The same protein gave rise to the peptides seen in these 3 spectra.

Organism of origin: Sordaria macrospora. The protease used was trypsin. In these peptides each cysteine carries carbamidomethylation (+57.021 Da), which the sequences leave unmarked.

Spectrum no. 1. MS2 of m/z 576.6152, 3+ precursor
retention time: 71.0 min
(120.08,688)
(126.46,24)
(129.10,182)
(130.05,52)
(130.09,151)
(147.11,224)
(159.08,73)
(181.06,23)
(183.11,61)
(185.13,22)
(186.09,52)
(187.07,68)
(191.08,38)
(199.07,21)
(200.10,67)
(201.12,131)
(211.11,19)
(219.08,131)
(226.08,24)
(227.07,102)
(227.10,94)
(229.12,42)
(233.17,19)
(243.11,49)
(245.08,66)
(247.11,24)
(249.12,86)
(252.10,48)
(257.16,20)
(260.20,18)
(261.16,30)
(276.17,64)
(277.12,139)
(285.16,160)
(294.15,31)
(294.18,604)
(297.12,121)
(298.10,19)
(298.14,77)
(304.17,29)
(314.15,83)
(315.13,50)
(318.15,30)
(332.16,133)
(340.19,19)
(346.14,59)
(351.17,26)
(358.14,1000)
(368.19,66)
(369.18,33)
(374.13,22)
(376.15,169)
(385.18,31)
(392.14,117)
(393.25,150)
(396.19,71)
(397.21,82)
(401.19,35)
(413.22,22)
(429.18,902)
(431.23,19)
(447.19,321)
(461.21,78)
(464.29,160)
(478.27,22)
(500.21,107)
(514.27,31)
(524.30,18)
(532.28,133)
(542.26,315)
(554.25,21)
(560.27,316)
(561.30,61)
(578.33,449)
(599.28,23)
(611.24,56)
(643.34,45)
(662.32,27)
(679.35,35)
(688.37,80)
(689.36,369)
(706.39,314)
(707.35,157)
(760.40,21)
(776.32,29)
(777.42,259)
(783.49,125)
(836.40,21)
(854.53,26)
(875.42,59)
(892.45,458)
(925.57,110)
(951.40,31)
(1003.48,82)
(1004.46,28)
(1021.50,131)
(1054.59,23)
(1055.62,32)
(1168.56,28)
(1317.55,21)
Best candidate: EVM(ox)ALFEDAQNAVFK (0.99)
Explained peaks:
- y1, 147.11
- y2, 294.18
- y3, 393.25
- y4, 464.29
- y5, 578.33
- y6, 706.39
- y7, 777.42
- y8, 892.45
- y9, 1021.50
- y10, 1168.56
- b2, 229.12
- b3, 376.15
- b4, 447.19
- b5, 560.27
- b6, 707.35
- y1-18, 129.10
- y1-17, 130.09
- y2-18, 276.17
- y5-17, 561.30
- y6-17, 689.36
- y7-17, 760.40
- y8-17, 875.42
- y9-18, 1003.48
- y9-17, 1004.46
- b2-18, 211.11
- b3-18, 358.14
- b4-18, 429.18
- b5-18, 542.26
- b6-64, 643.34
- a2, 201.12
- a5, 532.28
- a6, 679.35
- internal-DA-28, 159.08
- internal-AL, 185.13
- internal-NA, 186.09
- internal-DA, 187.07
- internal-M(ox)A-28, 191.08
- internal-AQ, 200.10
- internal-M(ox)A, 219.08
- internal-ED-18, 227.07
- internal-LF-28, 233.17
- internal-QN, 243.11
- internal-ED, 245.08
- internal-VM(ox), 247.11
- internal-FE-28, 249.12
- internal-LF, 261.16
- internal-FE, 277.12
- internal-NAV, 285.16
- internal-AQN, 314.15
- internal-DAQ, 315.13
- internal-VM(ox)A, 318.15
- internal-M(ox)AL, 332.16
- internal-FED-18, 374.13
- internal-AQNA, 385.18
- internal-FED, 392.14
- internal-QNAV, 413.22
- internal-VM(ox)AL, 431.23

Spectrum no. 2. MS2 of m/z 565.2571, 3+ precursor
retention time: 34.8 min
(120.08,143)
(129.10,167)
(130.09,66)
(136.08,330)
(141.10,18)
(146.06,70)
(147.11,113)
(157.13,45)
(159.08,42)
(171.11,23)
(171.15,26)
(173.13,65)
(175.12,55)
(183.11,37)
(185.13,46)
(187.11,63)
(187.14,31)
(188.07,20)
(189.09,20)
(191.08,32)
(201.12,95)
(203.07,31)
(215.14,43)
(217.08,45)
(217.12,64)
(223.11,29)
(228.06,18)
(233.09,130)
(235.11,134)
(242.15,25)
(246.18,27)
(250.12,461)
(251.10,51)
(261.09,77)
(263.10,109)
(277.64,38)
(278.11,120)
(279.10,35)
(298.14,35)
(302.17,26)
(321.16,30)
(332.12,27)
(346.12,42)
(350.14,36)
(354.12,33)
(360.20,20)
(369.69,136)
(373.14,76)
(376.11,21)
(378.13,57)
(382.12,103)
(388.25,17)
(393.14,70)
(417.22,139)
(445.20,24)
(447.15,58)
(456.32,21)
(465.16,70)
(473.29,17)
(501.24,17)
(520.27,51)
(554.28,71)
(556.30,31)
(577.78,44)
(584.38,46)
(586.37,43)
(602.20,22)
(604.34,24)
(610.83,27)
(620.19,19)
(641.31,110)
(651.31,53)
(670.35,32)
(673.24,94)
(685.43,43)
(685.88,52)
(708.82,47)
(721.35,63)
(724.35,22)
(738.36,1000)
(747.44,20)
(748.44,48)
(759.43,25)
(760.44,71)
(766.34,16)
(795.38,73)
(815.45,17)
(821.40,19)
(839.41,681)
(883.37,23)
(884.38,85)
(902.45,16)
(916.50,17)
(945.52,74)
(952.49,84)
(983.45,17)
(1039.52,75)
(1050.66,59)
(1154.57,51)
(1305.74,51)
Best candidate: NYDFDSITPSHGQGR (0.99)
Explained peaks:
- y1, 175.12
- y3, 360.20
- y4, 417.22
- y5, 554.28
- y5^2, 277.64
- y6, 641.31
- y6^2, 321.16
- y7, 738.36
- y7^2, 369.69
- y8, 839.41
- y9, 952.49
- y10, 1039.52
- y10^2, 520.27
- y11, 1154.57
- y11^2, 577.78
- y12^2, 651.31
- y13^2, 708.82
- b2, 278.11
- b3, 393.14
- y7-17, 721.35
- y8-18, 821.40
- b2-17, 261.09
- b3-17, 376.11
- a2, 250.12
- internal-SI-28, 173.13
- internal-SI-18, 183.11
- internal-IT-28, 187.14
- internal-SI, 201.12
- internal-DS, 203.07
- internal-IT, 215.14
- internal-DF-28, 235.11
- internal-YD-28, 251.10
- internal-DF, 263.10
- internal-YD, 279.10
- internal-SIT, 302.17
- internal-FDS-18, 332.12
- internal-FDS, 350.14
- internal-DFD, 378.13
- internal-DFDS, 465.16
- Imm-F, 120.08
- Imm-Y, 136.08

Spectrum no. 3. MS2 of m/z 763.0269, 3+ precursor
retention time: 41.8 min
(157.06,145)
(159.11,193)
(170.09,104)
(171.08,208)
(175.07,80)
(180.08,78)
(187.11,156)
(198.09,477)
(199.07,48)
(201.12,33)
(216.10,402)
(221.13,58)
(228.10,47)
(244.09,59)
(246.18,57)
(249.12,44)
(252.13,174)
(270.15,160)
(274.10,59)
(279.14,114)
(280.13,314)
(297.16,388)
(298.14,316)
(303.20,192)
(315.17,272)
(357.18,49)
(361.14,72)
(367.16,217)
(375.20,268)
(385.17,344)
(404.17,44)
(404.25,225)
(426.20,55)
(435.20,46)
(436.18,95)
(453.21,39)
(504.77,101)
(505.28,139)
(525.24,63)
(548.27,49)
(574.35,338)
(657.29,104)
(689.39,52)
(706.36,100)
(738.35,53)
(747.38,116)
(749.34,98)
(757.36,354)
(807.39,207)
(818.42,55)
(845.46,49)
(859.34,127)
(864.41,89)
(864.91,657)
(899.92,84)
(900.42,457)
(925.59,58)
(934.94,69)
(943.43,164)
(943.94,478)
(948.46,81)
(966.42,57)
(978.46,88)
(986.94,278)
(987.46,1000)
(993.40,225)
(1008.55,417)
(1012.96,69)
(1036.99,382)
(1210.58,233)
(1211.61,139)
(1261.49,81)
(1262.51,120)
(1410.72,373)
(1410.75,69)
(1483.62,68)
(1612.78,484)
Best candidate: QSVSSADSDSLSDYRDGLTGVK (0.99)
Explained peaks:
- y2, 246.18
- y3, 303.20
- y4, 404.25
- y6, 574.35
- y7, 689.39
- y9, 1008.55
- y9^2, 504.77
- y13, 1410.72
- y15, 1612.78
- y16^2, 864.41
- y17^2, 899.92
- y18^2, 943.43
- y19^2, 986.94
- b2, 216.10
- b3, 315.17
- y18-17^2, 934.94
- b2-18, 198.09
- b2-17, 199.07
- b3-18, 297.16
- b3-17, 298.14
- b4-17, 385.17
- b7-18, 657.29
- b9-18, 859.34
- b13-17, 1262.51
- precursor-17^3, 757.36
- internal-SS-18, 157.06
- internal-SV-28, 159.11
- internal-SS, 175.07
- internal-SV, 187.11
- internal-SL, 201.12
- internal-SAD, 274.10
- internal-SSAD, 361.14
- internal-DYR, 435.20

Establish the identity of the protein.
Developmental regulator flbA (SMACR_00901, A0A8S8ZN86).

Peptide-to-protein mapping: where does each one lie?
QSVSSADSDSLSDYRDGLTGVK (468-489), EVMALFEDAQNAVFK (720-734), NYDFDSITPSHGQGR (756-770).

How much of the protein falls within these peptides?
They cover 52 of 781 residues (7%).